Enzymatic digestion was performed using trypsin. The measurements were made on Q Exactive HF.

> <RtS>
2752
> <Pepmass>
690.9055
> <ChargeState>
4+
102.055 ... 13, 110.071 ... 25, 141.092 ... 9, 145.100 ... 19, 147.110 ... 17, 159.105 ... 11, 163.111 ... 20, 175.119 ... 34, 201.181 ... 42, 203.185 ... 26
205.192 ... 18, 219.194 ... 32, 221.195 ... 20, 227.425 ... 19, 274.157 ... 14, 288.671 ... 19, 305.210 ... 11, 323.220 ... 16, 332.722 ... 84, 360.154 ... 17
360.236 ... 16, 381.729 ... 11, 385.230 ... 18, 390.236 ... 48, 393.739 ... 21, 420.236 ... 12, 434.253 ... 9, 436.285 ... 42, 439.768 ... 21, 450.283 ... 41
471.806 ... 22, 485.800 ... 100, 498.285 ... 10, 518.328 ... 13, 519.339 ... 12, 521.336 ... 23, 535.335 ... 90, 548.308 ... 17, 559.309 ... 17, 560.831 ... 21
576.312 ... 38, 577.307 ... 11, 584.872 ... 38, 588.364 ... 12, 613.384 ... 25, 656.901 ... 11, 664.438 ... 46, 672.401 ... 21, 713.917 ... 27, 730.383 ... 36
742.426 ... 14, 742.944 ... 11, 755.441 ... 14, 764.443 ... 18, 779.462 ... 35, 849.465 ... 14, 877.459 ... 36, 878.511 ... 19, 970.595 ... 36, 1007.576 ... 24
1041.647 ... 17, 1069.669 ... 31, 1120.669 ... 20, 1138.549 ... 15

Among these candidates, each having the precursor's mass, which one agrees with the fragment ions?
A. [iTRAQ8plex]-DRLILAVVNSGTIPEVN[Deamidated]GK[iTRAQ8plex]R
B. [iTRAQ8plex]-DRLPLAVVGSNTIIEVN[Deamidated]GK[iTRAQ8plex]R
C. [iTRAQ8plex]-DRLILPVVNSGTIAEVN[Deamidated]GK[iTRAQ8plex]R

B, peptide [iTRAQ8plex]-DRLPLAVVGSNTIIEVN[Deamidated]GK[iTRAQ8plex]R.

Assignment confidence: very high, 99%
Matched peaks:
immonium E 102.055
y1 175.119
b2 2+ 288.671
whole tag 305.210
y3 2+ 332.722
y4-NH3 2+ 381.729
b4-NH3 2+ 385.230
y4 2+ 390.236
b4 2+ 393.739
b1 420.236
y5 2+ 439.768
b5 2+ 450.283
b6 2+ 485.800
b7 2+ 535.335
b2-NH3 559.309
y7 2+ 560.831
b8 2+ 584.872
b9 2+ 613.384
b10 2+ 656.901
y3 664.438
b3-NH3 672.401
b11 2+ 713.917
b12-H2O 2+ 755.441
b12 2+ 764.443
y4 779.462
b6 970.595
y6 1007.576
b7 1069.669
y7 1120.669